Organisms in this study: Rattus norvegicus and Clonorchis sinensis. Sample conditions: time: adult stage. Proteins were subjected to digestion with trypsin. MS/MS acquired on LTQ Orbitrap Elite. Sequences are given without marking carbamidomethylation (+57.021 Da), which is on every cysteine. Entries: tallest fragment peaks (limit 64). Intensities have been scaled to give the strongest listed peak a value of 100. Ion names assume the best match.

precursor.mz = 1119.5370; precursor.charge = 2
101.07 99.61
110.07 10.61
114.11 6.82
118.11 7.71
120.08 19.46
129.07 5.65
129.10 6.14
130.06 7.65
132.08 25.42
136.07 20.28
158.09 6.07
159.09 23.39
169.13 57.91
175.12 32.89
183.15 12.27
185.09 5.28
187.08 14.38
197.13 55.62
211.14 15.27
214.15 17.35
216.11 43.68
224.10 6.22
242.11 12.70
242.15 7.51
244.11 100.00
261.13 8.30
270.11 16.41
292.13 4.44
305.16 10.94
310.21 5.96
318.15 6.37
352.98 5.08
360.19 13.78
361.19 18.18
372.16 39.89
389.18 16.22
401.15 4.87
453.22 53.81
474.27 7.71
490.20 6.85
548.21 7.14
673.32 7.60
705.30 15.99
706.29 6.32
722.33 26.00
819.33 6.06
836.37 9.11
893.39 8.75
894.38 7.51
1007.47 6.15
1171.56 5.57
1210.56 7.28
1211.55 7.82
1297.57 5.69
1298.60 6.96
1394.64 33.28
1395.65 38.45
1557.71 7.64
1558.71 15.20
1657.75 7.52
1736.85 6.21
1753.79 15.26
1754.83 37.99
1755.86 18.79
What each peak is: 101.07 is imm(Q), 120.08 is imm(F), 136.07 is imm(Y), 158.09 is y1-NH3, 159.09 is imm(W), 169.13 is int PV-CO, 175.12 is y1, 183.15 is int LP-CO, 185.09 is int PS, 197.13 is int PV, 211.14 is int LP, 214.15 is int QL-CO, 216.11 is a2, 224.10 is int PSG-H2O, 242.11 is int PSG, 242.15 is int QL, 244.11 is b2, 270.11 is int PGD, 292.13 is int SGF, 305.16 is y2-NH3, 310.21 is int LPV, 360.19 is int PVY, 372.16 is b3, 389.18 is int PSGF, 401.15 is int PGDM, 453.22 is y3, 548.21 is int PGDMF, 705.30 is y6-NH3, 722.33 is y6, 819.33 is y7-NH3, 836.37 is y7, 893.39 is y8, 1210.56 is y11, 1394.64 is y13, 1395.65 is y13+i, 1557.71 is y14
Match: GWQLPVYPSGFIGNPGDMFR
Conf.: very high, 99%
Mods: none
Monoisotopic mass: 2237.0728 Da
Error: -6.0 ppm
Intensity explained: 75%
Cleavages seen: 10 of 19
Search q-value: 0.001
Termini: one end was not made by the enzyme
Order not shown by the fragments: G1-W2, L4-V6, P8-S9, G10-I12, P15-D17, M18-F19